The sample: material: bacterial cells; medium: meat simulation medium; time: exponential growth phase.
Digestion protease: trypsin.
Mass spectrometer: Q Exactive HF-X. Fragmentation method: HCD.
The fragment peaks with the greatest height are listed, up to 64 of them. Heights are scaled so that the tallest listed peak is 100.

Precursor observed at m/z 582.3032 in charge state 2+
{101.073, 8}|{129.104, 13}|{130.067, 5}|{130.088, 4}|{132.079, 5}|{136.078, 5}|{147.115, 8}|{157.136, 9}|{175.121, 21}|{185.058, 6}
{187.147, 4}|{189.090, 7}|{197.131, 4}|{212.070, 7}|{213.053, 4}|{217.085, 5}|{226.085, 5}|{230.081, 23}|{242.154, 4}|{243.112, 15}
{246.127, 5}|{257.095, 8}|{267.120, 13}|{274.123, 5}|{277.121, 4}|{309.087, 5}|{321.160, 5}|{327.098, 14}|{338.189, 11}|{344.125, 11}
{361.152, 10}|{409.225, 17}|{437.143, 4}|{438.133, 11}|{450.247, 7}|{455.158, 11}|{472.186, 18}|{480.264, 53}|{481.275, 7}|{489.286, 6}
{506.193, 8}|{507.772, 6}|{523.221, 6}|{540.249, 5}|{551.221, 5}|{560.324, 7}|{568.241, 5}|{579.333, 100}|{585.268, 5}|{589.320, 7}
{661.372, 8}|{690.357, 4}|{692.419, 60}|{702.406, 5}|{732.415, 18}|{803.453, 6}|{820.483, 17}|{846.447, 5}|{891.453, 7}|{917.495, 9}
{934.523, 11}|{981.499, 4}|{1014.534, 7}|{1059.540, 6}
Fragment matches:
ion	m/z
y5	579.333
y6	692.419
y4	480.264
b2	230.081
y1	175.121
b4	472.186
y7	820.483
y3	409.225
internal-NQ	243.112
b3-NH3	327.098
y2	338.189
b3	344.125
b4-NH3	455.158
y8	934.523
y8-NH3	917.495
imm(Q)	101.073
b2-H2O	212.070
y7-NH3	803.453
y2-NH3	321.160
b5-NH3	568.241
b5	585.268
imm(Y)	136.078
b2-NH3	213.053
internal-QI	242.154
Interpretation: DNNQIVAAYR
Chance of being right: 0.99
Next best: none
PTMs: none; Formula: C49H78N16O17; Calculated monoisotopic mass: 1162.5731 Da; Mass error: +16.1 ppm; Share of listed intensity explained: 62%; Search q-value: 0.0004; Protein: Bifunctional protein GlmU (glmU, A0AAW8R9D3); Protein positions: 208-217; Species: Carnobacterium divergens; Precursor neutral mass: 1162.592 Da; Order not shown by the fragments: D1-N2